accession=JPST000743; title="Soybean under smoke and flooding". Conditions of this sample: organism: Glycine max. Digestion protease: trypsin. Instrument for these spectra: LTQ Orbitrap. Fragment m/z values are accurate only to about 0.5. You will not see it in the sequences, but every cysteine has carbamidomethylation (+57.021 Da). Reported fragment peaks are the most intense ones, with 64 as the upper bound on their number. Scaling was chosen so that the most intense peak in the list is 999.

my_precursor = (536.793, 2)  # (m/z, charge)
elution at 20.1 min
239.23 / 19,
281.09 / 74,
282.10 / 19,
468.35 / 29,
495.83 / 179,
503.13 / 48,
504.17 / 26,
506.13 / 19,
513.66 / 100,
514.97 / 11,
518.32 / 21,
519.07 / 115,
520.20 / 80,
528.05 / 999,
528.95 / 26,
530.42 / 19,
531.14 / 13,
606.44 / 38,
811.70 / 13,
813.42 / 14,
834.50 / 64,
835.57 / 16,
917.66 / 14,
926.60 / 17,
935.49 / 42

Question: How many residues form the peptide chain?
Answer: 9 residues in total.

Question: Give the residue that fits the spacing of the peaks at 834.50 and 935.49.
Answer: The gap amounts to 100.99; the matching residue is threonine (T) at residue mass 101.05.

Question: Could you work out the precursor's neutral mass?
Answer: 1071.571 Da, which is the difference m/z − 1.00728 multiplied by 2.

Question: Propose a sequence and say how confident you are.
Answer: HTFEQAVIK [very strong, 99%]

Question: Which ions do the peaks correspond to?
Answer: 528.05 p-H2O 2+, 834.50 y7, 935.49 y8, 468.35 y8 2+, 835.57 y7 M+1, 813.42 b7

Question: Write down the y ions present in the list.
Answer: y7 and y8.

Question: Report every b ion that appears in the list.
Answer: b7.

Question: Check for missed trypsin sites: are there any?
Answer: None were missed.